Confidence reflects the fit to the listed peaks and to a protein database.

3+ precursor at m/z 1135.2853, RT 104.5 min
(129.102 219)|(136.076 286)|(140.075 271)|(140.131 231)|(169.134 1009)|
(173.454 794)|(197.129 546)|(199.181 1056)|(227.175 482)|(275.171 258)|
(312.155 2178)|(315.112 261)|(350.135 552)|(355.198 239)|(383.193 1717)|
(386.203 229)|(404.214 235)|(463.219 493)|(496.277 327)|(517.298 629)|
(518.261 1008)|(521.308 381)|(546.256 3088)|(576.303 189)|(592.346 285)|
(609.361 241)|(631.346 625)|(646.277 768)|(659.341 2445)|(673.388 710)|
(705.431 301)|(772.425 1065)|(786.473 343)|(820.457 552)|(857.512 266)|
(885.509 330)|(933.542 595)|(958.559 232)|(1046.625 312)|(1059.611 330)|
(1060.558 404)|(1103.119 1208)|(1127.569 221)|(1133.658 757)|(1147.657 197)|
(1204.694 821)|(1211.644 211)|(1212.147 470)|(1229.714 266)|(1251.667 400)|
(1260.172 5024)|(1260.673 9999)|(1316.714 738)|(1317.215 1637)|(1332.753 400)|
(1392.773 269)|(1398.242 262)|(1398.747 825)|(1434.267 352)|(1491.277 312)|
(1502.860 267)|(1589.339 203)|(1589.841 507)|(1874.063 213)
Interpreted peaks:
* 275.171 = y2
* 404.214 = y3
* 517.298 = y4
* 673.388 = y6
* 786.473 = y7
* 857.512 = y8
* 958.559 = y9
* 1059.611 = y10
* 1229.714 = y12
* 1392.773 = y13
* 1874.063 = y18
* 1103.119 = y21²⁺
* 1211.644 = y23²⁺
* 1260.172 = y24²⁺
* 1316.714 = y25²⁺
* 1398.242 = y26²⁺
* 1491.277 = y28²⁺
* 1589.339 = y30²⁺
* 227.175 = b2
* 609.361 = b6
* 772.425 = b7
* 885.509 = b8
* 129.102 = y1-H2O
* 386.203 = y3-H2O
* 1251.667 = y24-NH3²⁺
* 199.181 = a2
* 312.155 = PVD internal
* 315.112 = PGC[+57.0215] internal
* 350.135 = DAY internal
* 383.193 = PVDA internal
* 463.219 = DAYI internal
* 546.256 = PVDAY internal
* 646.277 = PGC[+57.0215]PPH internal
* 659.341 = PVDAYI internal
* 136.076 = Y immonium
* 1212.147 = y23²⁺ M+1
* 1260.673 = y24²⁺ M+1
* 1317.215 = y25²⁺ M+1
* 1398.747 = y26²⁺ M+1
* 1589.841 = y30²⁺ M+1
Best match: IIPVDAYIPGC[+57.0215]PPHPASIIYGLTTALGVLEQK, secure
Formula: C158H251N37O44S | Mass error: +2.3 ppm | Matched intensity: 79% | Cleavages seen: 18 of 31 | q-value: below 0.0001 | Species: Sulfurospirillum multivorans | Precursor neutral mass: 3402.834 Da

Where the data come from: Organisms in this study: Sulfurospirillum multivorans and Sulfurospirillum cavolei NBRC 109482. Sample conditions: material: cells; extract: crude extract, short SDS gel cleanup. Cleaved with trypsin. Run on Orbitrap Fusion, fragmented with HCD.